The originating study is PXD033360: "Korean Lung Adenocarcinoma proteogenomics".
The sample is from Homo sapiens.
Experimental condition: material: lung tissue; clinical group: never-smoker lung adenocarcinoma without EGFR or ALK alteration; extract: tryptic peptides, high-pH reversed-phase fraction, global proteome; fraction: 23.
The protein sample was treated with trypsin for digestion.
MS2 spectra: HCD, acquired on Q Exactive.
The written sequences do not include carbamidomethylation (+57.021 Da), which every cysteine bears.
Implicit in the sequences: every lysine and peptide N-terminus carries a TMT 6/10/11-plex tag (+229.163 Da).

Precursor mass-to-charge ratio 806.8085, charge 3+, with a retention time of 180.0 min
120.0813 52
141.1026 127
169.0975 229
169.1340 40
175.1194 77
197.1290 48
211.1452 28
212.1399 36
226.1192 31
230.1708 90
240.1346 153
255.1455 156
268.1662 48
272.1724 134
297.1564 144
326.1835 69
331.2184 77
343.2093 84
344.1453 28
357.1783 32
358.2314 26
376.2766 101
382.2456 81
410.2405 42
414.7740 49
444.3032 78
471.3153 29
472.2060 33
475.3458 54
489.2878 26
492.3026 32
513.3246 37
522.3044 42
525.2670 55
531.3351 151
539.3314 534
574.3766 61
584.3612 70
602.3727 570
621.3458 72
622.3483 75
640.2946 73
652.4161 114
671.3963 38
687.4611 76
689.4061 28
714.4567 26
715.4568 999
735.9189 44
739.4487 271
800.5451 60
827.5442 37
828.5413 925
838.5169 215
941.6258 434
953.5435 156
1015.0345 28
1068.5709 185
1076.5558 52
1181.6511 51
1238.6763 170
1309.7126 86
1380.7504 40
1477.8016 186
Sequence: TLSALLLPAAGLDDVSLPVAPR (secure, 99%)
Calculated mass: 2417.4097 Da
Precursor error: -2.5 ppm
Explained intensity: 88%
Bonds covered: 20 of 21
From protein: Ras GTPase-activating-like protein IQGAP3 (IQGAP3, Q86VI3)
Taxon: Homo sapiens
Measured neutral mass: 2417.404 Da
Residues whose order the peaks leave open: P18-V19
Assignments: 141.1026 (int PA-28) | 169.0975 (int PA) | 169.1340 (int PV-28) | 175.1194 (y1) | 197.1290 (int PV) | 211.1452 (int LP) | 230.1708 (intact tag) | 240.1346 (int PAA) | 255.1455 (y2-17) | 268.1662 (int PVA) | 272.1724 (y2) | 297.1564 (int PAAG) | 326.1835 (y3-17) | 331.2184 (b1) | 343.2093 (y3) | 344.1453 (int LDD) | 357.1783 (int AGLD) | 410.2405 (int PAAGL) | 444.3032 (b2) | 513.3246 (b3-18) | 522.3044 (y5-17) | 525.2670 (int PAAGLD) | 531.3351 (b3) | 539.3314 (y5) | 574.3766 (a4) | 584.3612 (b4-18) | 602.3727 (b4) | 652.4161 (y6) | 687.4611 (a5) | 715.4568 (b5) | 739.4487 (y7) | 800.5451 (a6) | 828.5413 (b6) | 838.5169 (y8) | 941.6258 (b7) | 953.5435 (y9) | 1068.5709 (y10) | 1181.6511 (y11) | 1238.6763 (y12) | 1309.7126 (y13) | 1380.7504 (y14) | 1477.8016 (y15)